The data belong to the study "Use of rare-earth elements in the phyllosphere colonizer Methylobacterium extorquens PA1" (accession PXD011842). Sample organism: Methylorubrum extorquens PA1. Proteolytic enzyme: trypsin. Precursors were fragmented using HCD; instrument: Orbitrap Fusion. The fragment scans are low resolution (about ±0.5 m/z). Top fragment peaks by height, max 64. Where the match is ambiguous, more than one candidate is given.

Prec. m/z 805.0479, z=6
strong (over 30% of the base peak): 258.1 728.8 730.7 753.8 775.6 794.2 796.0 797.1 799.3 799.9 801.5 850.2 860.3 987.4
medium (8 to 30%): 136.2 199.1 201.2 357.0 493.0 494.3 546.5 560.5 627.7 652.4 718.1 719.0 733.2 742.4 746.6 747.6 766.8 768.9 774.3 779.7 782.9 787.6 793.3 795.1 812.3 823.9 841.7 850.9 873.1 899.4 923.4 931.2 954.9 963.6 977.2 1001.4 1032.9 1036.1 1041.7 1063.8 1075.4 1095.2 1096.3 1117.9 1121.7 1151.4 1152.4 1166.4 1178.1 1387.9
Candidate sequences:
1) WVYQM[+15.9949]TPHDEWDFDGINEMILTDQKFDGKDRPLLTHFDR (35%)
2) WVYQMTPHDEWDFDGINEM[+15.9949]ILTDQKFDGKDRPLLTHFDR (25%)
3) something else (40%)
Positional isomers that this scan does not fully resolve.
Neutral mass: 4824.244 Da
Assigned peaks, taking the likeliest candidate:
  1095.2 y18²⁺
  1151.4 y19²⁺
  652.4 b10²⁺
  258.1 a2
  987.4 y25³⁺ or y16²⁺
  136.2 imm. Y